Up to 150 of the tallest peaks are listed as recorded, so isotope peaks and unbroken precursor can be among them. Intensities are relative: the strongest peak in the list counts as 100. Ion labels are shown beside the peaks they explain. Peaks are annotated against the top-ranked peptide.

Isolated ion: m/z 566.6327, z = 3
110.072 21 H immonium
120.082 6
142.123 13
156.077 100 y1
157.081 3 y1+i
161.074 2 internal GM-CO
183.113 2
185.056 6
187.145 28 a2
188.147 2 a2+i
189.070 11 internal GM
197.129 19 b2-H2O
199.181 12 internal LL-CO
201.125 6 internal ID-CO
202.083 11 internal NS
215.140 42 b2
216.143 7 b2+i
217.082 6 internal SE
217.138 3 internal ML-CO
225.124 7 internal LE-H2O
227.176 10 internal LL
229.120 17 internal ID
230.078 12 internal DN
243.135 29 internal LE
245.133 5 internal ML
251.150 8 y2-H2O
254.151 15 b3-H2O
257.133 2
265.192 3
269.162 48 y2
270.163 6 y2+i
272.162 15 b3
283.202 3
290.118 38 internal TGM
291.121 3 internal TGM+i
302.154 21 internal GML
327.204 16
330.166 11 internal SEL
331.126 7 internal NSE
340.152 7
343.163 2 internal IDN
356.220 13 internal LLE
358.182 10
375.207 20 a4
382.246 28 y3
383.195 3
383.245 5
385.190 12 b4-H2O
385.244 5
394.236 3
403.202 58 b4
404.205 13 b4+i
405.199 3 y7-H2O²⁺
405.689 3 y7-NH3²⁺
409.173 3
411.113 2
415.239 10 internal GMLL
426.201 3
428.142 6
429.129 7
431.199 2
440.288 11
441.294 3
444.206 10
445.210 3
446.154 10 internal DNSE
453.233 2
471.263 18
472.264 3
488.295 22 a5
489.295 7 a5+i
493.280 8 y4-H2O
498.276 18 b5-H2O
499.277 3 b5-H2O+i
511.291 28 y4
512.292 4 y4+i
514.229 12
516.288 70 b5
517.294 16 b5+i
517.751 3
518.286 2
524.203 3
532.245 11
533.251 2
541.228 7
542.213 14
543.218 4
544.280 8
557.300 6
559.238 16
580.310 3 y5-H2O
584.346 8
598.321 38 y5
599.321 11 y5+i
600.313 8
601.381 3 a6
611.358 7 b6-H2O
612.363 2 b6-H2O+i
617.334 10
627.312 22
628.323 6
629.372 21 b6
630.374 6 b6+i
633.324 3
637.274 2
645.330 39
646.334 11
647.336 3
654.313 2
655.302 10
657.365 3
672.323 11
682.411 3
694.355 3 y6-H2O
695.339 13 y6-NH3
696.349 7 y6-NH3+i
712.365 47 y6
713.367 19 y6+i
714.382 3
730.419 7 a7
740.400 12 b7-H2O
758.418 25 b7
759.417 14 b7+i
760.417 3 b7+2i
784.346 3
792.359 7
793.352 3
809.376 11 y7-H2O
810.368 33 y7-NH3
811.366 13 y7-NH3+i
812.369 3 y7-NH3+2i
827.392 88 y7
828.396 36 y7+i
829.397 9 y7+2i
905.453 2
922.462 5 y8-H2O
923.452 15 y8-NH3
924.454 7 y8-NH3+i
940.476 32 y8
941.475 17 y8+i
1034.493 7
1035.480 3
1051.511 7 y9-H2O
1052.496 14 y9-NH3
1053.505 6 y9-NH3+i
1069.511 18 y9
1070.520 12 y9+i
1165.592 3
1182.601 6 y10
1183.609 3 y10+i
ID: ITGMLLEIDNSELLH
Chance of being right: 0.99
PTMs: none
Molecular formula: C74H124N18O25S
Calculated mass: 1696.8706 Da
Mass error: +3.4 ppm
Intensity explained: 78%
Backbone bonds with an ion: 13 of 14
Order taken from the database: I1-T2

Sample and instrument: Species sampled: Homo sapiens. MS2 fragmentation method: HCD.